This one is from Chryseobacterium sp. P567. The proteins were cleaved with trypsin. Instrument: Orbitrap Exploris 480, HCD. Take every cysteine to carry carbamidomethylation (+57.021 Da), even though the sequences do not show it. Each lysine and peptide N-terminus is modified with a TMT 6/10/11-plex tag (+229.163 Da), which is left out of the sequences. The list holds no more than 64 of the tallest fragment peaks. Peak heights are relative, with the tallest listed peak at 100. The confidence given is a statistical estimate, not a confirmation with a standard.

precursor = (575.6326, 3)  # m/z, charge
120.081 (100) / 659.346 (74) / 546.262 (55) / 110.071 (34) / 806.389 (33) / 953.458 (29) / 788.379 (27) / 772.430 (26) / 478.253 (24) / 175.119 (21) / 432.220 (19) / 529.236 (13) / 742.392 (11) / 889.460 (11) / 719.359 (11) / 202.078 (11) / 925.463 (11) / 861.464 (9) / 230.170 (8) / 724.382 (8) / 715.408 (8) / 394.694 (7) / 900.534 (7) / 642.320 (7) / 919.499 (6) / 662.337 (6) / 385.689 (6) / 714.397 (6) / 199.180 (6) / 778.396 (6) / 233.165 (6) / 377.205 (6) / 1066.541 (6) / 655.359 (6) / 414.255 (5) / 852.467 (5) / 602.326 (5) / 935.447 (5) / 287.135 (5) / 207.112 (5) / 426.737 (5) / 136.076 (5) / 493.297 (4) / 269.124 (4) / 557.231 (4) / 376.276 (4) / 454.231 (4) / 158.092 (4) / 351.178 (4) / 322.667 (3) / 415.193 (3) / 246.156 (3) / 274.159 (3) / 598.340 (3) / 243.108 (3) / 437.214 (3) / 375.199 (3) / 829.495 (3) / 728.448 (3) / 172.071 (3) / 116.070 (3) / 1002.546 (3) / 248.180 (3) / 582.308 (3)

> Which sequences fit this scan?
M(ox)TPSGSFIINGAER [secure, 99%]

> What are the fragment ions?
y1 175.119, y3 375.199, y4 432.220, y5 546.262, y6 659.346, y7 772.430, y8 919.499, b1 377.205, b2 478.253, b4 662.337, b5 719.359, b6 806.389, b7 953.458, b8 1066.541, y1-NH3 158.092, y2-NH3 287.135, y4-NH3 415.193, y5-NH3 529.236, y6-NH3 642.320, b2-CH4SO 414.255, b4-CH4SO 598.340, b5-CH4SO 655.359, b6-CH4SO 742.392, b6-H2O 788.379, b7-CH4SO 889.460, b7-H2O 935.447, b8-CH4SO 1002.546, a6 778.396, a7 925.463, int. NG 172.071, int. NGA 243.108, imm(F) 120.081, cleaved tag 230.170